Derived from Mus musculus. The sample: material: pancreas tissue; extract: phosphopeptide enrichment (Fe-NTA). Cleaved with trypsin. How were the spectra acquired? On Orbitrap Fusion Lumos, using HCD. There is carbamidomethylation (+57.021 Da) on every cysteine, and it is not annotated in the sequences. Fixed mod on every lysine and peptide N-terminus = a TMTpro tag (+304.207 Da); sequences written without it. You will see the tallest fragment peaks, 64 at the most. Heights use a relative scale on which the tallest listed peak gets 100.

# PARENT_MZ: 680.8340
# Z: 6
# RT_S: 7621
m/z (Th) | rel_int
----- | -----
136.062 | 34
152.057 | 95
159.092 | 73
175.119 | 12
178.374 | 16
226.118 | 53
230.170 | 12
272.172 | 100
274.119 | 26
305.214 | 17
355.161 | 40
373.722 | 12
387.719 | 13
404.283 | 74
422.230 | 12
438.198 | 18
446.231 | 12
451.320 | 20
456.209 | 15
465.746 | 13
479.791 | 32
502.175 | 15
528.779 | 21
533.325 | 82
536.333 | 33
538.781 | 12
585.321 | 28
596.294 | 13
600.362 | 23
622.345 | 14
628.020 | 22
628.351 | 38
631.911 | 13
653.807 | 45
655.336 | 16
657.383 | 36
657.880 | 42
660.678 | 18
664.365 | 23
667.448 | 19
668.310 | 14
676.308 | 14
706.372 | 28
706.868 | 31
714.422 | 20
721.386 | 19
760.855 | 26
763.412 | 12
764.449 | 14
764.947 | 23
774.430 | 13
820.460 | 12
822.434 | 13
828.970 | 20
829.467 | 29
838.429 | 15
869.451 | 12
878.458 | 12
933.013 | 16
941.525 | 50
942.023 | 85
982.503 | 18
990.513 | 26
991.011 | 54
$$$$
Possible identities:
  VEMGTSSQNDVDM[+15.9949]SWIPQETLNQINKAS[+79.9663]PR | 98%
Calculated mass: 4078.9626 Da
Precursor mass error: -0.6 ppm
Explained intensity: 65%
Stretches of unproven order: S6-D12, M13-I16, P17-L21, N22-Q23, N25-S28
Peak assignments: 159.092 is imm W; 175.119 is y1; 226.118 is internal PQ; 272.172 is y2; 274.119 is internal SW; 305.214 is cleaved tag; 355.161 is internal PQE; 404.283 is b1; 456.209 is internal PQET; 479.791 is y6-98^2; 528.779 is y6^2; 533.325 is b2; 536.333 is y7-98^2; 585.321 is y7^2; 600.362 is y8-98^2; 657.383 is y9-98^2; 657.880 is y9-98^2 iso1; 660.678 is y14^3; 664.365 is b3; 706.372 is y9^2; 706.868 is y9^2 iso1; 721.386 is b4; 764.449 is y11-98^2; 764.947 is y11-98^2 iso1; 822.434 is b5; 828.970 is y12-98^2; 829.467 is y12-98^2 iso1; 838.429 is y18^3; 869.451 is y12-17^2; 941.525 is y14-98^2; 942.023 is y14-98^2 iso1; 990.513 is y14^2; 991.011 is y14^2 iso1